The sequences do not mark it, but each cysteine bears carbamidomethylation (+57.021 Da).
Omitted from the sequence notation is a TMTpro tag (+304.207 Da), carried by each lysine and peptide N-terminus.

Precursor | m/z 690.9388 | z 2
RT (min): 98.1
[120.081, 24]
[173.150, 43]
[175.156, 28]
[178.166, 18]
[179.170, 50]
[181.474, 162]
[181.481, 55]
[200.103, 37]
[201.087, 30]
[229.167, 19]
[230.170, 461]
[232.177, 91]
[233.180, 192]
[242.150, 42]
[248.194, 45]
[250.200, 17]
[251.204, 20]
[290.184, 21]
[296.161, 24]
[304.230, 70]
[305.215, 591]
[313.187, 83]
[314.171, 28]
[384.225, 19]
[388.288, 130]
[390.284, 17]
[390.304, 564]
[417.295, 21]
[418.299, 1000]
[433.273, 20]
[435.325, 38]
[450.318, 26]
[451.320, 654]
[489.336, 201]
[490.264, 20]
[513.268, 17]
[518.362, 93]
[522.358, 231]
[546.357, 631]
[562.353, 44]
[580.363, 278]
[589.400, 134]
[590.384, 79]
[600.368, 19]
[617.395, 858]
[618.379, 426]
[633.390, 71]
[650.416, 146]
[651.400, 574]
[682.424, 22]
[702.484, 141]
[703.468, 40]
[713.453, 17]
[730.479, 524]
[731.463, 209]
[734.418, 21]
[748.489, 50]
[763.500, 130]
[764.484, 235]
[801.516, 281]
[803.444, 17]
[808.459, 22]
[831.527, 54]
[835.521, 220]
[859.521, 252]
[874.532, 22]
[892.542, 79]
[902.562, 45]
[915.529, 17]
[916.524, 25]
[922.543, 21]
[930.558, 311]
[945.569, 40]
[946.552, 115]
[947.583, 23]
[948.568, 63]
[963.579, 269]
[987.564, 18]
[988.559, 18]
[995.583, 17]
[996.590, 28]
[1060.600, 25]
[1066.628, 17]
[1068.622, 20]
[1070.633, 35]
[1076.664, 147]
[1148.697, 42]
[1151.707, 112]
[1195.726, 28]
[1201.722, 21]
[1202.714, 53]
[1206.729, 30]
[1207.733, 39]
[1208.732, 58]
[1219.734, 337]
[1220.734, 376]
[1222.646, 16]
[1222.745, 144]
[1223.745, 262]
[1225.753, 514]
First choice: LQAIAEK
Probability correct: 0.55
Other contenders: LAQLAEK (0.40)
Observed mass: 1379.863 Da
Annotated peaks (top candidate):
200.103 → int QA
201.087 → int AE
296.161 → int IAE-H2O
305.215 → intact tag
313.187 → int QAI
314.171 → int IAE
384.225 → int QAIA
390.304 → a1
418.299 → b1
451.320 → y1
518.362 → a2
546.357 → b2
562.353 → y2-H2O
580.363 → y2
589.400 → a3
600.368 → b3-NH3
617.395 → b3
633.390 → y3-H2O
651.400 → y3
682.424 → prec-NH3++
702.484 → a4
713.453 → b4-NH3
730.479 → b4
764.484 → y4
801.516 → b5
835.521 → y5
902.562 → a6
930.558 → b6
945.569 → y6-H2O
946.552 → y6-NH3
963.579 → y6

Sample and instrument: Organisms in this study: Homo sapiens and Mus musculus. Sample details: run type: fraction series; material: hippocampus; tmt channels: wild type and Crbn knockout mice (4 each); fraction: 14. Cleavage enzyme: trypsin. Spectra were acquired by HCD fragmentation; the instrument was Orbitrap Eclipse.